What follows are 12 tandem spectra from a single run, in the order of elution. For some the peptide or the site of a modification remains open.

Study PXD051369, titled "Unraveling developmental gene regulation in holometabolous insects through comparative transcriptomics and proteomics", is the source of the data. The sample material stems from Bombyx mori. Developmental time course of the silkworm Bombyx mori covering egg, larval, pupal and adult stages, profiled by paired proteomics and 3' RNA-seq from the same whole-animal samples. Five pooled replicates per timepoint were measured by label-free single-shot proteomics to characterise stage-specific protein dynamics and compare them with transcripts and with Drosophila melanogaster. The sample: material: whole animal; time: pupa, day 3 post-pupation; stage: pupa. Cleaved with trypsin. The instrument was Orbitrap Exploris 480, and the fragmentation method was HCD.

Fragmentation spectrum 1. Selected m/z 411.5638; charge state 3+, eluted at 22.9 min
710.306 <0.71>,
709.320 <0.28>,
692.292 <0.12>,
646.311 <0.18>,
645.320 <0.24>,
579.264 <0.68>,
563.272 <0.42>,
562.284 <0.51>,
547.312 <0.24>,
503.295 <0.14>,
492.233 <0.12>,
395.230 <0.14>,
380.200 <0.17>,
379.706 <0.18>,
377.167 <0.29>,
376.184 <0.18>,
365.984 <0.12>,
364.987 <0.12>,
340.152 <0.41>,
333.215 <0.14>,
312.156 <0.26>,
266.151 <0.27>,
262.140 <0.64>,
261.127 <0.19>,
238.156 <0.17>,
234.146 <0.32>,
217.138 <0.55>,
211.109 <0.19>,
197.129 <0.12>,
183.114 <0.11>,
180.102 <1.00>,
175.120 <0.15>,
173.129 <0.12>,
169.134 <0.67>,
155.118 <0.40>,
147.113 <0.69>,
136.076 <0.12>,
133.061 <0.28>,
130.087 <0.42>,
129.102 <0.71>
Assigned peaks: 129.102 = y1-H2O, 147.113 = y1, 130.087 = y1-NH3, 312.156 = b3-NH3, 173.129 = a2, 183.114 = b2-H2O
Candidate sequences:
* VTQHAHVEAIK [low, 60%]
* something else [low, 40%]
Precursor neutral mass: 1231.670 Da

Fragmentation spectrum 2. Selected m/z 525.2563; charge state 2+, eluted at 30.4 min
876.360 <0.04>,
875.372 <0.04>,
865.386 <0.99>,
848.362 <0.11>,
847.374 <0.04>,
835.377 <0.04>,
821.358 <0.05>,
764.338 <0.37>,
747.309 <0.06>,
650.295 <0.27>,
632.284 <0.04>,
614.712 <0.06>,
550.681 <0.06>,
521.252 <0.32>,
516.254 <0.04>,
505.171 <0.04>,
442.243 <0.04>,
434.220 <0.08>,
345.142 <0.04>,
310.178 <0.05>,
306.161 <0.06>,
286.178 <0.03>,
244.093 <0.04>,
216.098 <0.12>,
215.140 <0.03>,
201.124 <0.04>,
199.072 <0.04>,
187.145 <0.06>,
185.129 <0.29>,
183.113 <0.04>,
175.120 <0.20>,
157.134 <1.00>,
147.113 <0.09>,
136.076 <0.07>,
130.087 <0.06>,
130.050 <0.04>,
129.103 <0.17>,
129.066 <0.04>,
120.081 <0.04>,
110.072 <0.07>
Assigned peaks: 157.134 = a2, 865.386 = y7, 764.338 = y6, 521.252 = y4, 185.129 = b2, 650.295 = y5, 175.120 = y1, 216.098 = int. TN, 848.362 = y7-NH3, 434.220 = y3, 306.161 = y2, 187.145 = int. IT-CO, 747.309 = y6-NH3, 632.284 = y5-H2O, 847.374 = y7-H2O, 345.142 = int. TNE, 516.254 = prec-H2O++, 244.093 = int. NE, 215.140 = int. IT, 286.178 = b3
Candidate sequences:
* AITNESQMR [very high, 99%]
Monoisotopic mass: 1048.4971 Da | Mass error: +0.9 ppm | Explained intensity: 79% | Bond coverage: 7 of 8 | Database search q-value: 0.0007 | Species: Bombyx mori | Precursor neutral mass: 1048.498 Da

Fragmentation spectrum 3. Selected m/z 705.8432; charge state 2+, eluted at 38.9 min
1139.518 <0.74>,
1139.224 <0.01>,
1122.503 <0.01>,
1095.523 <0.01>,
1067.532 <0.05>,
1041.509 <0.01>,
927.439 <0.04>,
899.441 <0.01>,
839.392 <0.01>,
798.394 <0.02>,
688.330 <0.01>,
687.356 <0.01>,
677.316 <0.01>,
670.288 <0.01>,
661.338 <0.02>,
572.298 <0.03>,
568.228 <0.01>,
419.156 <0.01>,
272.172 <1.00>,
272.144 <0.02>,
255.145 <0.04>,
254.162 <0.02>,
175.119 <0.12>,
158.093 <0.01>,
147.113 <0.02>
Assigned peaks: 272.172 = y2, 1139.518 = b10, 175.119 = y1, 255.145 = y2-NH3, 927.439 = b8, 572.298 = b5, 798.394 = b7, 254.162 = y2-H2O, 568.228 = int. PEEPD, 158.093 = y1-NH3, 839.392 = y7, 899.441 = a8
Candidate sequences:
* IGNMRPEEPDPR [high, 90%]
Monoisotopic mass: 1409.6721 Da | Mass error: -0.2 ppm | Explained intensity: 90% | Bond coverage: 5 of 11 | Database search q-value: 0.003 | Precursor neutral mass: 1409.672 Da

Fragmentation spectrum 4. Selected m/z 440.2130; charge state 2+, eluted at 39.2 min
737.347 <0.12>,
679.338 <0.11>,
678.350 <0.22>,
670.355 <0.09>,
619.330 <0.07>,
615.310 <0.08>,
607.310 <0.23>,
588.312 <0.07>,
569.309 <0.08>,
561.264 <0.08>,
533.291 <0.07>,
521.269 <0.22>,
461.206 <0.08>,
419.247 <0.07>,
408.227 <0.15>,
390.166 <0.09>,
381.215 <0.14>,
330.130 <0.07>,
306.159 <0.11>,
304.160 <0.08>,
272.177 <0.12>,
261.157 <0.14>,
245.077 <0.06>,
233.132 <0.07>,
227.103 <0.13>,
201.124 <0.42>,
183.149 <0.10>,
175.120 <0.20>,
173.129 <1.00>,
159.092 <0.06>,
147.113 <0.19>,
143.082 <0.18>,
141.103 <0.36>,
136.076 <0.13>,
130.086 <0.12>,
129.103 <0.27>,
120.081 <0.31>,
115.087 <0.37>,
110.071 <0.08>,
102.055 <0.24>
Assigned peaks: 115.087 = a2, 120.081 = F immonium, 129.103 = y1-H2O, 147.113 = y1, 143.082 = b2, 408.227 = y3, 261.157 = y2, 130.086 = y1-NH3, 737.347 = y6, 330.130 = int. DDV
Candidate sequences:
* AADDVFNK [very high, 99%]
Monoisotopic mass: 878.4134 Da | Mass error: -2.2 ppm | Explained intensity: 28% | Bond coverage: 4 of 7 | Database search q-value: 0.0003 | Species: Bombyx mori | Precursor neutral mass: 878.411 Da

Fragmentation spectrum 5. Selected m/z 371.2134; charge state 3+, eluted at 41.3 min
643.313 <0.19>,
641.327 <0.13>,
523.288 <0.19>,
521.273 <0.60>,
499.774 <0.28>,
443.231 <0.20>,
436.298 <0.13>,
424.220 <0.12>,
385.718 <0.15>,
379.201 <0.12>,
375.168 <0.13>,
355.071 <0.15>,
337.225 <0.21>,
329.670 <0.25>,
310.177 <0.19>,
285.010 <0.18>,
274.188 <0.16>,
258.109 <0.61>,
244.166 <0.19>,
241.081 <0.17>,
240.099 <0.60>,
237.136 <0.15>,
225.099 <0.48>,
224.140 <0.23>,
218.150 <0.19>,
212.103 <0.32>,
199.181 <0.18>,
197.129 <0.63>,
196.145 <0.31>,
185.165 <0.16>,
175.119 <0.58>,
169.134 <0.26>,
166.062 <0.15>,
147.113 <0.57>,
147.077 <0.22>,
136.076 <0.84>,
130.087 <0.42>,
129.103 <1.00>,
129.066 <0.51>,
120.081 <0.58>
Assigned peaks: 129.103 = y1-H2O, 136.076 = Y immonium, 521.273 = y4, 147.113 = y1, 130.087 = y1-NH3, 329.670 = y5++, 224.140 = b2-H2O, 147.077 = y2-NH3++, 337.225 = b3-H2O, 310.177 = y2, 375.168 = int. PNY, 424.220 = y3, 379.201 = y6++
Candidate sequences:
* QIIVHPNYK [very high, 99%]
Monoisotopic mass: 1110.6186 Da | Mass error: -0.2 ppm | Explained intensity: 38% | Bond coverage: 6 of 8 | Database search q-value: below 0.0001 | Precursor neutral mass: 1110.618 Da

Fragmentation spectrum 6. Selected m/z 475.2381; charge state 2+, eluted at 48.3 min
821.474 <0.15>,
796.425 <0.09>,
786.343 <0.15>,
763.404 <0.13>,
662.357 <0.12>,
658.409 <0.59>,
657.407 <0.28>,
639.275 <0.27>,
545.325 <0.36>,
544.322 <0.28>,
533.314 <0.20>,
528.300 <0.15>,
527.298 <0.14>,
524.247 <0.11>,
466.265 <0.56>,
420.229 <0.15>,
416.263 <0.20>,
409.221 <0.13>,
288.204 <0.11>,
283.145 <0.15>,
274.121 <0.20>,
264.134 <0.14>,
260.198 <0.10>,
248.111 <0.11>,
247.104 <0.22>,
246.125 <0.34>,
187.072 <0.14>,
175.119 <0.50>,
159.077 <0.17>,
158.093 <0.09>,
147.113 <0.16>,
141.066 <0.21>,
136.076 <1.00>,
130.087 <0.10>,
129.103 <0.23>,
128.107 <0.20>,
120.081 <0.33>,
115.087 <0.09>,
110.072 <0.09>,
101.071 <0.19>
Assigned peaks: 129.103 = y1-H2O, 533.314 = y4, 159.077 = a2, 147.113 = y1, 420.229 = y3, 187.072 = b2, 763.404 = y6, 662.357 = y5, 260.198 = y2, 130.087 = y1-NH3
Candidate sequences:
* ADTELC[Carbamidomethyl]LK [high, 90%]
Monoisotopic mass: 948.4586 Da | Mass error: +3.2 ppm | Explained intensity: 17% | Bond coverage: 6 of 7 | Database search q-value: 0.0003 | Species: Bombyx mori | Precursor neutral mass: 948.462 Da

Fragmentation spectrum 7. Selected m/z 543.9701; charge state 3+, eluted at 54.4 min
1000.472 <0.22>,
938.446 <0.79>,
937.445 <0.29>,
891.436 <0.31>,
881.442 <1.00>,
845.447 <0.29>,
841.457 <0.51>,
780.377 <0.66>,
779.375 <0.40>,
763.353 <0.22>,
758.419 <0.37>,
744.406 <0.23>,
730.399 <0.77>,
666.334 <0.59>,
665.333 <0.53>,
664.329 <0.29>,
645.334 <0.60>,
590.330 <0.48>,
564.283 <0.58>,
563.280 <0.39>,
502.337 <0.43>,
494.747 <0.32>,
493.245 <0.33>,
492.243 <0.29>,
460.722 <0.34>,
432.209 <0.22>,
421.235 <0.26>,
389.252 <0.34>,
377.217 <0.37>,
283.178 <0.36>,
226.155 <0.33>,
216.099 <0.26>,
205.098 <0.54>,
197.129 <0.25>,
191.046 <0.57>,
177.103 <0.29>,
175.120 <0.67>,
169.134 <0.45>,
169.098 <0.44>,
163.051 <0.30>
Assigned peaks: 730.399 = y12++, 175.120 = y1, 502.337 = y4, 389.252 = y3, 1000.472 = b9
Candidate sequences:
* AVNLRDESDKLITR [high, 90%]
Monoisotopic mass: 1628.8846 Da | Mass error: +2.4 ppm | Explained intensity: 14% | Bond coverage: 5 of 13 | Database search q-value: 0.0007 | Species: Bombyx mori | Precursor neutral mass: 1628.888 Da

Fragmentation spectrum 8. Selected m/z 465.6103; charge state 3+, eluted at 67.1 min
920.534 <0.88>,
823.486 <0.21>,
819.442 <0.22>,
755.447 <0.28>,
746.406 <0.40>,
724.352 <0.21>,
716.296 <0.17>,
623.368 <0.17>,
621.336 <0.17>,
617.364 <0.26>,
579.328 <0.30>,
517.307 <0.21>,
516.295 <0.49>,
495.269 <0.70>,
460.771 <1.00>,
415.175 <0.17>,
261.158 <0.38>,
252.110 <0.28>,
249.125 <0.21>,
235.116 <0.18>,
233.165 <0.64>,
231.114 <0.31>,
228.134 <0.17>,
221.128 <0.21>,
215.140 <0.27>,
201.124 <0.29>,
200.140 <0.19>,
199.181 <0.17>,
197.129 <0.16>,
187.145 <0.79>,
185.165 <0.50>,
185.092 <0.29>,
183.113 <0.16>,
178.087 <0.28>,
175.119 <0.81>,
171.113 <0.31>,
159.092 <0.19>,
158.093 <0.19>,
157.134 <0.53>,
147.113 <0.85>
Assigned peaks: 460.771 = y8++, 920.534 = y8, 147.113 = y1, 495.269 = y4, 233.165 = a2, 261.158 = b2, 517.307 = y9++, 823.486 = y7, 623.368 = y5
Candidate sequences:
* IFTLPSLKPHNK [very high, 99%]
Monoisotopic mass: 1393.8082 Da | Mass error: +0.6 ppm | Explained intensity: 35% | Bond coverage: 7 of 11 | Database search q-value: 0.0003 | Precursor neutral mass: 1393.809 Da

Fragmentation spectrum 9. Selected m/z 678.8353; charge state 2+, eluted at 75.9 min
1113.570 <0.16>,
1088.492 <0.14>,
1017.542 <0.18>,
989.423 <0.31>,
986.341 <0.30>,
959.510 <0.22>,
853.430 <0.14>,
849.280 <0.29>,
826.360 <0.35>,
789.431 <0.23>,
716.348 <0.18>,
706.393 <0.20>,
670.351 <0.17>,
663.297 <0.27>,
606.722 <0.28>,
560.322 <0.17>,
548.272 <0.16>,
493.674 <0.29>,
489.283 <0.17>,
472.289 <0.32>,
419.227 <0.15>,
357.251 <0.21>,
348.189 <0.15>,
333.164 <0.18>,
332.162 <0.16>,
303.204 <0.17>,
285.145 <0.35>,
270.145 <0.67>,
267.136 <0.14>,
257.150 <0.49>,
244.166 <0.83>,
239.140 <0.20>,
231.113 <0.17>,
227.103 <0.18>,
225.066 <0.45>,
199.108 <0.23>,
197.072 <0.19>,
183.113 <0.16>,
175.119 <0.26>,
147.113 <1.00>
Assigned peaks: 472.289 = y4, 175.119 = y1, 789.431 = y7-CH4SO, 706.393 = y6, 1017.542 = y9-CH4SO, 853.430 = y7
Candidate sequences:
* QFEVM[Oxidation]AYPSIR [high, 90%]
Monoisotopic mass: 1355.6544 Da | Mass error: +1.2 ppm | Explained intensity: 12% | Bond coverage: 4 of 10 | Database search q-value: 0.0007 | Precursor neutral mass: 1355.656 Da

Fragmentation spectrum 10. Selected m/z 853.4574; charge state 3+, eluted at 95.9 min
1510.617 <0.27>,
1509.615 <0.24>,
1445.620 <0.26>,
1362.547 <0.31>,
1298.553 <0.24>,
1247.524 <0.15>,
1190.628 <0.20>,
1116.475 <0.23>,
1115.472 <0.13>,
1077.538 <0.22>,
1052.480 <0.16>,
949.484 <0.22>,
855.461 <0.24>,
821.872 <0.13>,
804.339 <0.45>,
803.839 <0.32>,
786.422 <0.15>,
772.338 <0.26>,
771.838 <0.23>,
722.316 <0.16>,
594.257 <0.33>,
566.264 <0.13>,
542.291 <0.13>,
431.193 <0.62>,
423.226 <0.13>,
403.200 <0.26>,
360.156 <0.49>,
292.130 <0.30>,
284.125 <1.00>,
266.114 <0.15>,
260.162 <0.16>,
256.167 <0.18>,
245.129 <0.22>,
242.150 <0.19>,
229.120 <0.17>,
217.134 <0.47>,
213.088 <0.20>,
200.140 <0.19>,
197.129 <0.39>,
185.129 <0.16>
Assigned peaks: 855.461 = b9, 949.484 = y7, 1077.538 = y8, 1190.628 = y9, 229.120 = b2, 786.422 = y6, 542.291 = b11++
Candidate sequences:
* LDAKPTASAVEATLIQYYAYNKK [high, 90%]
Monoisotopic mass: 2557.3428 Da | Mass error: +3.0 ppm | Explained intensity: 13% | Bond coverage: 7 of 22 | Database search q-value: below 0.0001 | Species: Bombyx mori | Precursor neutral mass: 2557.350 Da

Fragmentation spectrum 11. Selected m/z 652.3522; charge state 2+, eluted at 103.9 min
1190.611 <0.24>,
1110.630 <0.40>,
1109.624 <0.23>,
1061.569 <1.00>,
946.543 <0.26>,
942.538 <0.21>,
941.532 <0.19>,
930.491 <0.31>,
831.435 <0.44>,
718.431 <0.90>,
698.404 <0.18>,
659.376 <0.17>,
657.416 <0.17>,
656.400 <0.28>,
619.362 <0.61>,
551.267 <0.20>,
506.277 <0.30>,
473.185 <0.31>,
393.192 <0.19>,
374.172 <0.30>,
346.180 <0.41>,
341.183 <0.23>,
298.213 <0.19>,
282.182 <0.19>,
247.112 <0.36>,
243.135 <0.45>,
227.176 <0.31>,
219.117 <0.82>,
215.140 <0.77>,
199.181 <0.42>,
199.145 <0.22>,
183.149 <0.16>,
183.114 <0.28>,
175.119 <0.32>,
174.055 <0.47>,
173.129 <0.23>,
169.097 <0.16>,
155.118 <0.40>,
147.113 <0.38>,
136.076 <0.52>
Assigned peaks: 1061.569 = y9, 718.431 = y6, 215.140 = a2, 619.362 = y5, 243.135 = b2, 175.119 = y1, 473.185 = b4, 506.277 = y4, 946.543 = y8, 1190.611 = y10, 393.192 = y3
Candidate sequences:
* LEDDIVLLMSR [very high, 99%]
Monoisotopic mass: 1302.6853 Da | Mass error: +3.5 ppm | Explained intensity: 38% | Bond coverage: 9 of 10 | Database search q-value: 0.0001 | Precursor neutral mass: 1302.690 Da

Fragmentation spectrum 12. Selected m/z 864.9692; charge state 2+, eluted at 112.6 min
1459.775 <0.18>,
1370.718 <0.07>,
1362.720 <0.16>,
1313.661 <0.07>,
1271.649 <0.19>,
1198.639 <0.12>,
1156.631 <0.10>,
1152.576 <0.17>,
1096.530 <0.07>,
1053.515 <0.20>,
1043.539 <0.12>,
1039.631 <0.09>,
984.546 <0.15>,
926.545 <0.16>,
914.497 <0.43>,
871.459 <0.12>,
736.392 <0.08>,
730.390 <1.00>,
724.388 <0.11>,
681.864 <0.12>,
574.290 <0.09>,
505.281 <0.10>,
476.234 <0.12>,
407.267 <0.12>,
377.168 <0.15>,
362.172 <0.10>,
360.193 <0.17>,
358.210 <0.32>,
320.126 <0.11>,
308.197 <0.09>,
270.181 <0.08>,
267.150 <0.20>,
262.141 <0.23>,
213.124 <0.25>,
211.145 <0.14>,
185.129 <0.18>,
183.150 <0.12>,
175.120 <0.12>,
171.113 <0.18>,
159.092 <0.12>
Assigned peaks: 730.390 = y13++, 262.141 = y2, 1053.515 = y9, 1459.775 = y13, 171.113 = b2, 1152.576 = y10, 1362.720 = y12, 377.168 = y3, 407.267 = int. LVPP, 681.864 = y12++, 476.234 = y4, 308.197 = int. PPL, 736.392 = y6, 270.181 = b3
Candidate sequences:
* GLVPPLVTTDFIVDDK [high, 90%]
Monoisotopic mass: 1727.9346 Da | Mass error: -6.2 ppm | Explained intensity: 43% | Bond coverage: 9 of 15 | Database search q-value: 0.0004 | Precursor neutral mass: 1727.924 Da